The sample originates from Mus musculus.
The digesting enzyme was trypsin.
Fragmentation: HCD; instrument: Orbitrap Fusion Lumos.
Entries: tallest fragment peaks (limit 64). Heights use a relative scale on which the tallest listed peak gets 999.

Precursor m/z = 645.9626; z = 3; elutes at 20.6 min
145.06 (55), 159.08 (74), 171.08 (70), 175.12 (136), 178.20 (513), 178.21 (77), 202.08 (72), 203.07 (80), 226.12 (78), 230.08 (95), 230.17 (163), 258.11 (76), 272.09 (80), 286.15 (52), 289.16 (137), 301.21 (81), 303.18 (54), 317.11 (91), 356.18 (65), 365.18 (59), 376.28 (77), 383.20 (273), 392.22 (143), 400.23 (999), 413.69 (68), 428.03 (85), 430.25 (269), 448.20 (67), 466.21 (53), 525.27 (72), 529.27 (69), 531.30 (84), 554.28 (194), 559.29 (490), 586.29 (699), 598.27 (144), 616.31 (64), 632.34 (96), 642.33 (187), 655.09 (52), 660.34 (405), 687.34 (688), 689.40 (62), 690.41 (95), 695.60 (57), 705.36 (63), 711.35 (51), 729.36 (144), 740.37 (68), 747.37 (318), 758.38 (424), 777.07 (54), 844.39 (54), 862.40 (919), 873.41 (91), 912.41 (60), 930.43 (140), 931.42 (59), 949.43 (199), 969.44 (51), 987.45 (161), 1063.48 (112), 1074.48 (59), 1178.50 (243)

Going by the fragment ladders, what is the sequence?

Precursor at m/z 645.9626 and 3+, hence neutral mass 1934.866 Da.

Reading from the C-terminal end, the y series starts at water plus a proton (19.018):
y1 175.12: +156.10 = R
y? 303.18: +128.06 = perhaps Q, or A + G (order unknown)
y? 400.23: +97.05 = P
y? 529.27: +129.04 = E
y? 586.29: +57.02 = G
y? 687.34: +101.05 = T
y? 758.38: +71.04 = A
y? 873.41: +115.03 = D
y? 930.43: +57.02 = G
y? 987.45: +57.02 = G
y? 1074.48: +87.03 = S
Between the last y ion and the whole peptide (MH+): 861.39 = unidentified residues

In the b series, reading runs from the N-terminus and begins at a proton (1.007):
b1 301.21: +300.20 = A with the terminal +229.16
b2 430.25: +129.04 = E
b3 559.29: +129.04 = E
b4 660.34: +101.05 = T
b5 747.37: +87.03 = S
b6 862.40: +115.03 = D
b7 949.43: +87.03 = S
b? 1063.48: +114.05 = a mass that would fit N, or G + G
b? 1178.50: +115.02 = D

From these steps alone: [TMT6plex]-AEETSDSGGDATGEP[128.06]R.

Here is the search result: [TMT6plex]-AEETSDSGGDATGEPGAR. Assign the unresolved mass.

Gap 128.06 -> GA (128.059)
The whole peptide comes to 1934.866 Da, against 1934.866 measured.

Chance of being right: 99%
What each peak is: internal SG (145.06) | internal TG (159.08) | y1+ (175.12) | internal SGG (202.08) | internal SD (203.07) | internal PGA (226.12) | internal GGD (230.08) | cleaved tag (230.17) | y3-NH3+ (286.15) | b1+ (301.21) | y3+ (303.18) | internal DSGG (317.11) | y4-NH3+ (383.20) | y4+ (400.23) | b2+ (430.25) | y5+ (529.27) | a3+ (531.30) | b3+ (559.29) | y6+ (586.29) | a4+ (632.34) | b4-H2O+ (642.33) | b4+ (660.34) | y7+ (687.34) | b5-H2O+ (729.36) | y8-H2O+ (740.37) | b5+ (747.37) | y8+ (758.38) | b6-H2O+ (844.39) | b6+ (862.40) | y9+ (873.41) | y10-H2O+ (912.41) | y10+ (930.43) | b7-H2O+ (931.42) | b7+ (949.43) | y11-H2O+ (969.44) | y11+ (987.45) | b9+ (1063.48) | y12+ (1074.48) | b10+ (1178.50)